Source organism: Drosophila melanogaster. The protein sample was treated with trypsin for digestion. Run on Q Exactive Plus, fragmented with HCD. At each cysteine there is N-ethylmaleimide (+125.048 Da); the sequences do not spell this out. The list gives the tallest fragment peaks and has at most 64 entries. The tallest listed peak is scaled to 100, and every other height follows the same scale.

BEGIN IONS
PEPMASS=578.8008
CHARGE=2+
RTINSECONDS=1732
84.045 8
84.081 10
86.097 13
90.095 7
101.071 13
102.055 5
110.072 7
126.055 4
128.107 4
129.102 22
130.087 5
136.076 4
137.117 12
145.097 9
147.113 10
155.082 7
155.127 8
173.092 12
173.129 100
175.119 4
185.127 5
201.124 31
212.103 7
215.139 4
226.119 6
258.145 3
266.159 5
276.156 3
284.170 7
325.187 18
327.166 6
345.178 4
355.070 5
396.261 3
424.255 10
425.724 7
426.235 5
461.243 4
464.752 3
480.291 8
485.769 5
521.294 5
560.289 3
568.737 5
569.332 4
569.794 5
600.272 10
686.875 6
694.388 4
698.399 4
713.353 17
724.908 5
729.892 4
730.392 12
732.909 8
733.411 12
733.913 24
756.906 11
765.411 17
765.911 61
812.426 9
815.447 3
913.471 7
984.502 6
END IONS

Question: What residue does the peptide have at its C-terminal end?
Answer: Residue: lysine (K).

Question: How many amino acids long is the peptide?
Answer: Peptide length = 11 residues.

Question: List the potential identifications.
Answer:
* ATATVLSNDEK(+8.01): 0.99

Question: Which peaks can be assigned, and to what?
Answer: E-H2O immonium = 84.045 | L/I immonium = 86.097 | E immonium = 102.055 | y1-H2O = 137.117 | a2 = 145.097 | b2-H2O = 155.082 | y1 = 155.127 | b2 = 173.092 | b3-H2O = 226.119 | y2-H2O = 266.159 | y2 = 284.170 | b4-H2O = 327.166 | b4 = 345.178 | b5-H2O = 426.235 | precursor-H2O²⁺ = 569.794 | y5 = 600.272 | y6 = 713.353 | y7 = 812.426 | y8 = 913.471 | y9 = 984.502